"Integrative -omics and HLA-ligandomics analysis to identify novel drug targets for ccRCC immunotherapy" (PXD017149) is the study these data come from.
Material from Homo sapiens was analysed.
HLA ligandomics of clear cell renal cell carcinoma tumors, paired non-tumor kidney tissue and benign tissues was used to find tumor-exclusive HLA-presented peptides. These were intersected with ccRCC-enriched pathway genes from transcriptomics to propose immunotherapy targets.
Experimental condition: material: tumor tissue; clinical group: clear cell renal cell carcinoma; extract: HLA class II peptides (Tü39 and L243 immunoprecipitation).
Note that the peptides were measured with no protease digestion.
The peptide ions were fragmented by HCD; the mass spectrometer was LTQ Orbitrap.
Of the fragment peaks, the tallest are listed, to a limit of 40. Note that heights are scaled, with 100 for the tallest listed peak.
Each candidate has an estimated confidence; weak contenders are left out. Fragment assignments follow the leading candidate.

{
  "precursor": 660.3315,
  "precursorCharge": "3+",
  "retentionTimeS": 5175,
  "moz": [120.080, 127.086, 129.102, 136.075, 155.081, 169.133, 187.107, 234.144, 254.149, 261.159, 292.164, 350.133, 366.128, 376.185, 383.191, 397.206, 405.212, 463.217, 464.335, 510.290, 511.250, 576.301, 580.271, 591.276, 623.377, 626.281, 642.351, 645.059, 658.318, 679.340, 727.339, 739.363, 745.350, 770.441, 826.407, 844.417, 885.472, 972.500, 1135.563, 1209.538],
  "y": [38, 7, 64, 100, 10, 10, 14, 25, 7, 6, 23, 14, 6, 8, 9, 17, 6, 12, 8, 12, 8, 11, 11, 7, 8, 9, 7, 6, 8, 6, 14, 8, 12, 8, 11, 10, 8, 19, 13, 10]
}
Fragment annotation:
- imm Y, 136.075
- imm F, 120.080
- y2, 234.144
- YK internal, 292.164
- y8, 972.500
- y3, 397.206
- SDF internal, 350.133
- SV internal, 187.107
- b8-H2O, 727.339
- y9, 1135.563
- SDFL internal, 463.217
- b8, 745.350
- y4, 510.290
- b9-H2O, 826.407
- b9, 844.417
- b12, 1209.538
- b2, 155.081
- b4, 383.191
- b7, 658.318
- DFL internal, 376.185
- b6, 511.250
- y5, 623.377
- y7, 885.472
- y6, 770.441
- a2, 127.086
- b3, 254.149
- AFSV internal, 405.212
- FL internal, 261.159
- YSD internal, 366.128
Ranking:
#1 GPVEGAFSVYSDFLLYKS (99%)
Precursor error: +0.1 ppm
Explained intensity: 75%
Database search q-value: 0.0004
Protein: Cathepsin B (CTSB, P07858)